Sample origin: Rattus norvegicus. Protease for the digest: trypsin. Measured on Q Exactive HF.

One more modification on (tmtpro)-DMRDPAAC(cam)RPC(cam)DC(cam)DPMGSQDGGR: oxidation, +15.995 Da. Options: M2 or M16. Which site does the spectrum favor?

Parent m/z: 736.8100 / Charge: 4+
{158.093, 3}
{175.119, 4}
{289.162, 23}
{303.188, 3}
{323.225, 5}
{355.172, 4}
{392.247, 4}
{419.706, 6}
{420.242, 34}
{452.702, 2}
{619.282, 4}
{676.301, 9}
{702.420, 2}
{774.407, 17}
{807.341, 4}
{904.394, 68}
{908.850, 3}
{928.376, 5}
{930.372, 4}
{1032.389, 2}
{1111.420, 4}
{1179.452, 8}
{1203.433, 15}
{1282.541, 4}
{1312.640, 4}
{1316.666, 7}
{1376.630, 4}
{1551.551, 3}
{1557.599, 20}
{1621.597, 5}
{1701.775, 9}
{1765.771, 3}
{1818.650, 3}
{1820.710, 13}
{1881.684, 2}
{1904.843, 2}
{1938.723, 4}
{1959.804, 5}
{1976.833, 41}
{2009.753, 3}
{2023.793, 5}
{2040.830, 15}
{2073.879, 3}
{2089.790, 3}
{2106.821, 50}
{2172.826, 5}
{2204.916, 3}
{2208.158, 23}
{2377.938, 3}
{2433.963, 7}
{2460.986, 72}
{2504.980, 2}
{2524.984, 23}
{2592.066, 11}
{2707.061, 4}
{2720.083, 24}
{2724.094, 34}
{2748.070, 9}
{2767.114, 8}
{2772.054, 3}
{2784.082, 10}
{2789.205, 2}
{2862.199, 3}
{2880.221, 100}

Position of the modification: M2. Written out: (tmtpro)-DM(ox)RDPAAC(cam)RPC(cam)DC(cam)DPMGSQDGGR. On the basis of y9 at 904.394, b14 at 2040.830 and y19 at 2106.821, the site that fits is M2, not M16.

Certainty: 99%
Annotated peaks: y1-NH3 at 158.093; y1 at 175.119; y3 at 289.162; a1 at 392.247; b4++ at 419.706; b1 at 420.242; y9++ at 452.702; y6 at 619.282; y7 at 676.301; b4-CH4SO at 774.407; y8 at 807.341; y9 at 904.394; y20++ at 1111.420; y11 at 1179.452; b9-NH3 at 1376.630; y14 at 1551.551; b12-CH4SO at 1701.775; b12 at 1765.771; y17 at 1938.723; b14-CH4SO at 1976.833; y18 at 2009.753; b14-NH3 at 2023.793; b14 at 2040.830; b15-CH4SO at 2073.879; y19-NH3 at 2089.790; y19 at 2106.821; b16-CH4SO at 2204.916; y21 at 2377.938; y22-CH4SO at 2460.986; y22 at 2524.984; b20-CH4SO at 2592.066